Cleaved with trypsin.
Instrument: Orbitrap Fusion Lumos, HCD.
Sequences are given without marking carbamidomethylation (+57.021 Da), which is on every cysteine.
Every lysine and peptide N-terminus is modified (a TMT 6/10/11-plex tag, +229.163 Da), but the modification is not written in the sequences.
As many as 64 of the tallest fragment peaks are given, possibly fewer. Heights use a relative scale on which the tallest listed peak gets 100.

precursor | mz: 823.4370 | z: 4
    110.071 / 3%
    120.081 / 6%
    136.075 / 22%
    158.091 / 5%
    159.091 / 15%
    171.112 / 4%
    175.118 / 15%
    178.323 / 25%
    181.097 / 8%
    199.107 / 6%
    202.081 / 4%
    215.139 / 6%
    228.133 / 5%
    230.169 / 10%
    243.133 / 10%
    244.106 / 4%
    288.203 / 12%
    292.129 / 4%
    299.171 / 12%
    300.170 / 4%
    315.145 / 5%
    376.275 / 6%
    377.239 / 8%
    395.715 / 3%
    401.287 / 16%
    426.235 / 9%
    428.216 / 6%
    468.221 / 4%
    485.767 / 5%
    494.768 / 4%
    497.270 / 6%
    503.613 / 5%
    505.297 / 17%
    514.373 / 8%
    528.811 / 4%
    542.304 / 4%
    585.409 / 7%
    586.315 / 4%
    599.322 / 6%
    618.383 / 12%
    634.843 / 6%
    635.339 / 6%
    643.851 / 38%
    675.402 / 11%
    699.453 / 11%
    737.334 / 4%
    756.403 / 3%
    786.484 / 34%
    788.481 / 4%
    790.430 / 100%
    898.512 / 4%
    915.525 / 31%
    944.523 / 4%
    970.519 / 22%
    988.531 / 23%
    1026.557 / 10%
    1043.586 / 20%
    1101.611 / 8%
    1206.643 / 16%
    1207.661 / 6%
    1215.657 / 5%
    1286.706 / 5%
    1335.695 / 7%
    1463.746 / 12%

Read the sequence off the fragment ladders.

Given a precursor m/z of 823.4370 and a charge of 4+, the neutral mass equals 3289.719 Da.

For the y series, read from the C-terminus and start from water plus a proton (19.018):
y1 175.118: +156.100 = R
y2 288.203: +113.085 = L/I
y3 401.287: +113.084 = L/I
y4 514.373: +113.086 = L/I
y5 585.409: +71.036 = A
y6 699.453: +114.044 = N
y7 786.484: +87.031 = S
y8 915.525: +129.041 = E
y9 1043.586: +128.061 = Q
y10 1206.643: +163.057 = Y
y11 1335.695: +129.052 = E
y? 1463.746: +128.051 = a mass that would fit Q, or A + G
Between the last y ion and the whole peptide (MH+): 1826.98 = a stretch that the mass alone does not identify

The b-ion series, read from the N-terminus, with a start of 1.007 (one proton):
b1 377.239: +376.232 = F with the terminal +229.16
b2 505.297: +128.058 = Q
b3 618.383: +113.086 = L/I
b4 675.402: +57.019 = G
b5 790.430: +115.028 = D
b7 988.531: +198.101 = a mass that would fit P + T
b8 1101.611: +113.080 = L/I
b9 1215.657: +114.046 = N
b10 1286.706: +71.049 = A

From b 1286.706, y 1463.746 and the neutral mass: 541.28 = a stretch that the mass alone does not identify

Sequence with mass gaps: FQLGD[gap 198.101]LNA[gap 541.28][gap 128.051]EYQESNALLLR. I and L are not distinguished.

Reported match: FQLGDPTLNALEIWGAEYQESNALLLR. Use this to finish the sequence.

PT accounts for the 198.101 gap (calc. 198.100).
LEIW accounts for the 541.28 gap (calc. 541.290).
GA accounts for the 128.051 gap (calc. 128.059).
Whole peptide: calculated 3289.719 Da, measured 3289.719.

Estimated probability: 0.99
Explained peaks: 120.081 (immonium F), 136.075 (immonium Y), 158.091 (y1-NH3), 159.091 (immonium W), 171.112 (internal-LG), 175.118 (y1), 181.097 (internal-PT-H2O), 199.107 (internal-PT), 202.081 (internal-SN), 215.139 (internal-TL), 228.133 (internal-LN), 230.169 (intact tag), 243.133 (internal-LE), 244.106 (internal-WG), 288.203 (y2), 292.129 (internal-YQ), 299.171 (internal-QLG), 300.170 (internal-IW), 315.145 (internal-WGA), 377.239 (b1), 401.287 (y3), 426.235 (internal-PTLN), 428.216 (internal-NALE), 497.270 (internal-PTLNA), 505.297 (b2), 514.373 (y4), 585.409 (y5), 618.383 (b3), 675.402 (b4), 699.453 (y6), 786.484 (y7), 790.430 (b5), 915.525 (y8), 970.519 (b7-H2O), 988.531 (b7), 1026.557 (y9-NH3), 1043.586 (y9), 1101.611 (b8), 1206.643 (y10), 1215.657 (b9), 1286.706 (b10), 1335.695 (y11), 1463.746 (y13)